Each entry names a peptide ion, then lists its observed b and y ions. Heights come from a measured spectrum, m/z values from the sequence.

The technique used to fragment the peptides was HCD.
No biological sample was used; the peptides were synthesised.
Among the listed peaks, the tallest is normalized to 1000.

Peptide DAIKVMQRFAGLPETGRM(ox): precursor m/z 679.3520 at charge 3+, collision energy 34
166.053 (100)(y1) 187.071 (332)(b2) 300.155 (172)(b3) 353.663 (436)(y6^2) 379.176 (26)(y3) 428.250 (43)(b4) 471.763 (60)(b8^2) 480.223 (180)(y4)
527.319 (161)(b5) 580.816 (32)(b10^2) 609.266 (43)(y5) 609.327 (58)(b11^2) 625.819 (48)(y11^2) 658.359 (577)(b6) 665.869 (116)(b12^2) 689.848 (118)(y12^2)
706.319 (525)(y6) 714.395 (19)(b13^2) 755.369 (610)(y13^2) 778.916 (28)(b14^2) 786.418 (55)(b7) 804.903 (1000)(y14^2) 819.403 (23)(y7) 829.440 (23)(b15^2)
868.950 (646)(y15^2) 876.424 (68)(y8) 925.492 (85)(y16^2) 947.461 (35)(y9) 1094.530 (22)(y10) 1217.646 (29)(b11) 1330.730 (49)(b12)

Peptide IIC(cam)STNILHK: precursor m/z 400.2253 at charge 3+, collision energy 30
147.113 (560)(y1) 227.175 (321)(b2) 284.172 (1000)(y2) 387.206 (130)(b3) 397.256 (568)(y3) 486.750 (385)(y8^2) 510.340 (231)(y4) 624.383 (291)(y5)
725.430 (415)(y6) 812.462 (791)(y7) 972.493 (349)(y8)

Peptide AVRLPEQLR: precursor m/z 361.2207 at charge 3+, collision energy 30
144.605 (3)(y2^2) 164.111 (109)(b3^2) 171.113 (84)(b2) 175.119 (479)(y1) 208.634 (3)(y3^2) 220.653 (54)(b4^2) 269.179 (169)(b5^2) 288.203 (362)(y2)
321.682 (104)(y5^2) 327.214 (757)(b3) 333.700 (18)(b6^2) 378.224 (3)(y6^2) 416.262 (738)(y3) 440.298 (777)(b4) 456.275 (1000)(y7^2) 505.809 (715)(y8^2)
537.351 (6)(b5) 545.304 (316)(y4) 642.357 (233)(y5) 666.393 (117)(b6) 755.441 (74)(y6) 794.452 (10)(b7)

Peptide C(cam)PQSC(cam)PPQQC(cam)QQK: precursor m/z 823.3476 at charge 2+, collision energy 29
147.113 (42)(y1) 258.091 (38)(b2) 386.149 (156)(b3) 473.181 (207)(b4) 507.245 (131)(y8^2) 633.212 (242)(b5) 691.319 (68)(y5) 743.332 (63)(y12^2)
916.431 (135)(y7) 1013.483 (1000)(y8) 1173.514 (121)(y9) 1260.546 (83)(y10)

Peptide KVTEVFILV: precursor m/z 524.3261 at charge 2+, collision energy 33
118.086 (337)(y1) 228.171 (12)(b2) 231.170 (560)(y2) 279.168 (13)(b5^2) 329.218 (28)(b3) 352.703 (22)(b6^2) 458.261 (55)(b4) 557.329 (327)(b5)
704.398 (1000)(b6) 817.482 (958)(b7) 930.566 (133)(b8)

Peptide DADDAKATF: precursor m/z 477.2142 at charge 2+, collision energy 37
166.086 (773)(y1) 187.071 (1000)(b2) 267.134 (174)(y2) 302.098 (393)(b3) 338.171 (21)(y3) 417.125 (109)(b4) 466.266 (271)(y4) 488.162 (80)(b5)
537.303 (217)(y5) 616.257 (20)(b6) 652.330 (132)(y6) 687.294 (116)(b7) 767.357 (153)(y7) 788.342 (31)(b8)

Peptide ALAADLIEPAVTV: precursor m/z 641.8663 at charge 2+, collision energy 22
118.086 (87)(y1) 185.128 (90)(b2) 219.134 (1000)(y2) 256.166 (70)(b3) 318.202 (48)(y3) 327.203 (53)(b4) 389.239 (10)(y4) 442.230 (80)(b5)
486.292 (366)(y5) 555.314 (220)(b6) 615.335 (214)(y6) 668.398 (275)(b7) 728.419 (37)(y7) 797.440 (311)(b8) 841.503 (18)(y8) 894.493 (13)(b9)
956.530 (11)(y9) 965.530 (174)(b10) 1064.599 (426)(b11) 1098.604 (14)(y11) 1165.646 (66)(b12)

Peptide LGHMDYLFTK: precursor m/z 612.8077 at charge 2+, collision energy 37
147.113 (903)(y1) 171.113 (72)(b2) 248.160 (1000)(y2) 308.172 (522)(b3) 395.229 (238)(y3) 508.313 (83)(y4) 527.755 (179)(y8^2) 554.239 (166)(b5)
671.376 (132)(y5) 717.302 (405)(b6) 786.403 (243)(y6) 830.387 (195)(b7) 917.444 (259)(y7)

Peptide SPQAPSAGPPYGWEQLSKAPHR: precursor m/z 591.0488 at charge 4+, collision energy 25
175.119 (25)(y1) 185.092 (14)(b2) 313.151 (26)(b3) 384.188 (70)(b4) 409.231 (38)(y3) 480.268 (24)(y4) 523.604 (40)(y13^3) 533.294 (40)(y9^2)
555.955 (539)(y14^3) 568.273 (45)(b6) 574.962 (52)(y15^3) 626.333 (56)(y10^2) 639.310 (58)(b7) 654.844 (253)(y11^2) 660.003 (57)(y18^3) 683.682 (20)(y19^3)
695.395 (20)(y6) 696.331 (496)(b8) 736.376 (163)(y12^2) 784.902 (1000)(y13^2) 793.384 (35)(b9) 833.428 (99)(y14^2) 861.939 (41)(y15^2) 897.458 (21)(y16^2)

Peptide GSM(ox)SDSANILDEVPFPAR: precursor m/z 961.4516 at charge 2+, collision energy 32
145.061 (8)(b2) 175.119 (90)(y1) 246.156 (22)(y2) 292.096 (56)(b3) 343.209 (296)(y3) 379.128 (28)(b4) 490.277 (53)(y4) 494.155 (53)(b5)
581.187 (24)(b6) 587.330 (1000)(y5) 652.224 (32)(b7) 686.398 (221)(y6) 766.267 (32)(b8) 815.441 (203)(y7) 879.351 (60)(b9) 930.468 (280)(y8)
992.435 (16)(b10) 1043.552 (471)(y9) 1107.462 (8)(b11) 1156.636 (148)(y10) 1236.505 (13)(b12) 1270.679 (222)(y11) 1335.573 (10)(b13) 1341.716 (117)(y12)
1428.748 (129)(y13) 1543.775 (50)(y14) 1630.807 (82)(y15)

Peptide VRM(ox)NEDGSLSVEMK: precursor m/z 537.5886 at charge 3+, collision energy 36
147.113 (571)(y1) 256.177 (99)(b2) 278.153 (534)(y2) 381.166 (60)(b6^2) 403.212 (45)(b3) 407.196 (240)(y3) 506.264 (245)(y4) 517.255 (281)(b4)
593.296 (1000)(y5) 646.298 (148)(b5) 706.380 (263)(y6) 761.325 (152)(b6) 793.412 (46)(y7) 818.346 (159)(b7) 850.434 (168)(y8) 905.378 (204)(b8)

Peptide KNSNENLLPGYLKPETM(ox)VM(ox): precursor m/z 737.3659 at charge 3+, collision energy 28
166.053 (742)(y1) 265.122 (343)(y2) 344.156 (142)(b6^2) 400.698 (224)(b7^2) 412.157 (43)(y3) 457.241 (62)(b8^2) 513.205 (33)(y4) 573.263 (75)(b5)
615.809 (23)(b11^2) 649.312 (905)(y11^2) 687.306 (436)(b6) 705.854 (69)(y12^2) 739.300 (328)(y6) 800.390 (920)(b7) 867.395 (156)(y7) 899.970 (27)(b16^2)
913.474 (1000)(b8) 940.960 (26)(y16^2) 973.488 (180)(b17^2) 980.479 (124)(y8) 1023.022 (132)(b18^2) 1067.548 (48)(b10) 1143.542 (71)(y9) 1200.564 (86)(y10)
1230.611 (63)(b11) 1297.617 (646)(y11) 1343.695 (80)(b12)

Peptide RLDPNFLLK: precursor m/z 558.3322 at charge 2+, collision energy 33
147.113 (418)(y1) 260.197 (365)(y2) 270.192 (26)(b2) 298.661 (62)(b5^2) 372.195 (115)(b6^2) 373.281 (61)(y3) 385.219 (852)(b3) 428.737 (22)(b7^2)
482.272 (38)(b4) 520.349 (35)(y4) 596.315 (767)(b5) 634.392 (10)(y5) 731.445 (313)(y6) 743.383 (1000)(b6) 846.472 (15)(y7) 856.468 (785)(b7)
959.556 (16)(y8) 969.552 (329)(b8)

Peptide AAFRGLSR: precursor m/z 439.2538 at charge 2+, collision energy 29
143.081 (411)(b2) 175.119 (765)(y1) 262.151 (179)(y2) 290.150 (33)(b3) 294.682 (122)(y5^2) 352.198 (19)(b7^2) 368.217 (137)(y6^2) 375.235 (71)(y3)
403.735 (100)(y7^2) 432.257 (1000)(y4) 446.251 (207)(b4) 503.272 (23)(b5) 588.358 (157)(y5) 616.357 (328)(b6) 703.389 (497)(b7)